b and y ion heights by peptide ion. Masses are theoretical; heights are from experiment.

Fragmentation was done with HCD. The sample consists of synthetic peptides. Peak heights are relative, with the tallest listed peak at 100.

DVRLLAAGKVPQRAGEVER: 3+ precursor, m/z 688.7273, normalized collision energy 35
175.12;100 y1
215.10;14 b2
304.16;4 y2
371.20;21 b3
403.23;23 y3
408.72;3 y7^2
462.78;2 b9^2
472.75;1 y8^2
484.29;4 b4
512.32;19 b10^2
521.28;23 y9^2
532.27;1 y4
560.85;1 b11^2
570.81;6 y10^2
589.29;8 y5
597.37;6 b5
624.87;1 b12^2
634.86;3 y11^2
660.33;19 y6
663.37;15 y12^2
668.41;17 b6
698.89;22 y13^2
702.93;5 b13^2
734.40;35 y14^2
739.45;12 b7
790.95;26 y15^2
796.47;16 b8
831.48;11 b16^2
847.49;26 y16^2
881.01;2 b17^2
924.56;13 b9
945.53;13 b18^2
1023.63;5 b10
1041.54;2 y9

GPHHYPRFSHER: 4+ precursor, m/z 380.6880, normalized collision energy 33
155.08;10 b2
175.12;40 y1
215.10;3 b4^2
221.11;9 y3^2
292.14;11 b3
304.16;41 y2
310.16;3 y7^3
338.16;4 y5^2
345.16;3 b6^2
364.52;6 y8^3
410.20;54 y9^3
429.20;8 b4
441.22;12 y3
455.89;43 y10^3
464.74;100 y7^2
488.24;4 y11^3
528.25;7 y4
546.27;82 y8^2
614.80;72 y9^2
675.32;13 y5
683.33;6 y10^2

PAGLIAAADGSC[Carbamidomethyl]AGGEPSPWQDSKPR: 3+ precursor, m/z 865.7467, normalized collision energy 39
169.10;33 b2
175.12;13 y1
226.12;100 b3
272.17;39 y2
339.20;70 b4
400.27;10 y3
452.29;23 b5
458.74;5 y7^2
487.30;75 y4
507.26;19 y8^2
523.32;17 b6
550.78;5 y9^2
594.36;16 b7
599.30;4 y10^2
602.33;22 y5
665.40;5 b8
730.38;27 y6
780.43;4 b9
837.45;1 b10
916.46;14 y7
924.48;1 b11
1013.52;31 y8
1084.51;1 b12
1100.55;8 y9
1197.60;53 y10
1326.64;3 y11
1383.67;5 y12
1440.69;11 y13
1511.72;5 y14
1671.75;1 y15
1758.79;1 y16
1815.81;1 y17
1930.83;1 y18

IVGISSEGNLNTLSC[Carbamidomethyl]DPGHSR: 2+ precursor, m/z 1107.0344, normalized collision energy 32
175.12;5 y1
213.16;9 b2
262.15;6 y2
270.18;20 b3
383.27;2 b4
399.21;3 y3
553.28;100 y5
668.31;3 y6
686.37;1 b7
743.39;1 b8
828.34;5 y7
857.44;3 b9
872.39;2 y16^2
915.37;16 y8
915.91;4 y17^2
970.52;2 b10
972.45;1 y18^2
1028.46;7 y9
1050.49;2 y20^2
1084.56;1 b11
1129.51;8 y10
1243.55;12 y11
1356.63;5 y12
1470.68;2 y13
1527.70;8 y14
1656.74;2 y15
1743.77;3 y16
1830.80;6 y17

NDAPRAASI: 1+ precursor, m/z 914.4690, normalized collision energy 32
230.08;3 b2
301.11;4 b3
517.31;3 y5
554.27;6 b5
614.36;13 y6
625.31;2 b6
685.40;100 y7
783.37;4 b8
800.43;2 y8

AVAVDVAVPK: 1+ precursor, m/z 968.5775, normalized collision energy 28
171.11;2 b2
244.17;14 y2
341.22;11 b4
343.23;9 y3
414.27;10 y4
456.25;34 b5
513.34;8 y5
555.31;37 b6
626.35;100 b7
628.37;4 y6
725.42;32 b8

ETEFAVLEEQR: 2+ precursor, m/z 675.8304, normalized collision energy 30
175.12;6 y1
231.10;11 b2
303.18;15 y2
337.68;1 y5^2
360.14;13 b3
387.21;1 y6^2
432.22;17 y3
496.26;1 y8^2
507.21;3 b4
561.26;40 y4
578.25;7 b5
674.35;100 y5
677.31;3 b6
773.42;74 y6
844.45;71 y7
991.52;41 y8
1120.56;20 y9
1221.61;1 y10

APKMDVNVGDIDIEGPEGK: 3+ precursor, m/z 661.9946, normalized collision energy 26
147.11;3 y1
169.10;4 b2
204.13;13 y2
297.19;1 b3
365.19;4 y7^2
378.69;17 b7^2
422.71;1 y8^2
428.22;17 b8^2
430.23;14 y4
456.73;4 b9^2
479.25;8 y9^2
487.25;62 y5
514.25;49 b10^2
536.76;1 y10^2
543.26;5 b5
565.27;1 y11^2
570.79;6 b11^2
614.81;6 y12^2
616.29;65 y6
628.30;26 b12^2
642.33;16 b6
671.83;2 y13^2
684.85;3 b13^2
729.38;38 y7
749.37;4 b14^2
756.37;58 b7
777.88;1 b15^2
826.40;4 b16^2
844.40;100 y16^2
844.40;100 y8
855.44;21 b8
890.92;2 b17^2
908.44;1 y17^2
912.46;7 b9
957.49;22 y9
1027.49;37 b10
1072.52;24 y10
1129.54;53 y11
1140.57;5 b11
1228.61;4 y12
1255.60;9 b12

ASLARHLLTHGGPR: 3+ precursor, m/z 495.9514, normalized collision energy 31
159.08;15 b2
175.12;8 y1
262.14;79 y5^2
312.66;38 y6^2
318.68;23 b6^2
329.19;9 y3
369.21;15 y7^2
375.22;57 b7^2
386.21;94 y4
425.75;12 y8^2
431.77;36 b8^2
482.29;14 b9^2
494.28;10 y9^2
499.30;13 b5
523.27;75 y5
550.82;14 b10^2
572.33;8 y10^2
579.33;3 b11^2
607.84;54 b12^2
607.85;54 y11^2
624.32;100 y6
636.36;62 b6
656.37;4 b13^2
664.39;68 y12^2
707.90;60 y13^2
737.41;38 y7
749.44;29 b7
850.49;4 y8
862.53;28 b8
963.57;19 b9

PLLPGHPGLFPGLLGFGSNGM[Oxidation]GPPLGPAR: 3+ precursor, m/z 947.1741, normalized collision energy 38
172.11;9 y3^2
175.12;28 y1
211.14;100 b2
246.16;3 y2
305.69;5 y6^2
324.23;22 b3
343.21;21 y3
354.21;18 y7^2
400.23;67 y4
456.24;3 y9^2
478.30;8 b5
513.31;10 y5
515.30;8 b10^2
592.33;20 b12^2
610.37;31 y6
615.36;38 b6
648.88;4 b13^2
705.42;7 b14^2
707.42;49 y7
764.44;73 y8
769.44;5 b8
882.52;16 b9
911.48;6 y9
968.50;11 y10
1029.59;29 b10
1082.54;6 y11
1183.66;17 b12
1226.59;14 y13
1296.75;12 b13
1409.83;4 b14
1430.68;10 y15
1466.85;8 b15

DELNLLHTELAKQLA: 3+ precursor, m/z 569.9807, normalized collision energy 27
203.14;4 y2
245.08;86 b2
265.67;1 y5^2
322.21;2 y6^2
331.20;4 y3
358.16;10 b3
418.22;1 b7^2
437.26;1 y8^2
459.29;5 y4
472.20;6 b4
505.79;15 y9^2
530.33;8 y5
533.26;1 b9^2
562.33;23 y10^2
585.29;5 b5
589.81;1 b10^2
618.87;18 y11^2
643.41;6 y6
675.89;69 y12^2
689.37;1 b12^2
698.37;1 b6
732.43;100 y13^2
753.40;2 b13^2
772.46;2 y7
796.95;1 y14^2
809.94;2 b14^2
835.43;1 b7
873.50;4 y8
936.48;1 b8
1010.56;3 y9
1065.52;1 b9
1123.65;1 y10
1178.61;1 b10
1249.64;1 b11

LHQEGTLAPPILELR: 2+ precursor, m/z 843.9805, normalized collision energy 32
175.12;20 y1
251.15;100 b2
288.20;20 y2
379.21;38 b3
417.25;3 y3
419.26;4 y7^2
508.25;13 b4
530.33;4 y4
565.27;4 b5
666.32;13 b6
740.47;5 y6
779.40;12 b7
787.44;15 y14^2
837.52;91 y7
850.44;19 b8
908.56;38 y8
1021.64;19 y9
1179.71;27 y11
1308.75;34 y12
1436.81;39 y13

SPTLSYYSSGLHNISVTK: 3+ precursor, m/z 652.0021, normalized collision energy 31
147.11;21 y1
185.09;43 b2
248.16;33 y2
286.14;32 b3
347.23;6 y3
399.22;13 b4
399.73;16 y7^2
434.26;20 y4
456.27;2 y8^2
484.78;5 y9^2
486.26;7 b5
528.30;10 y10^2
547.34;6 y5
571.81;24 y11^2
647.31;2 b12^2
649.32;2 b6
653.34;50 y12^2
661.39;19 y6
704.33;2 b13^2
734.88;37 y13^2
760.87;4 b14^2
778.39;100 y14^2
798.45;25 y7
812.38;2 b7
834.93;36 y15^2
885.46;33 y16^2
911.53;4 y8
933.98;2 y17^2
968.55;12 y9
1055.58;12 y10
1142.62;21 y11
1305.68;12 y12
1468.74;2 y13
1555.78;2 y14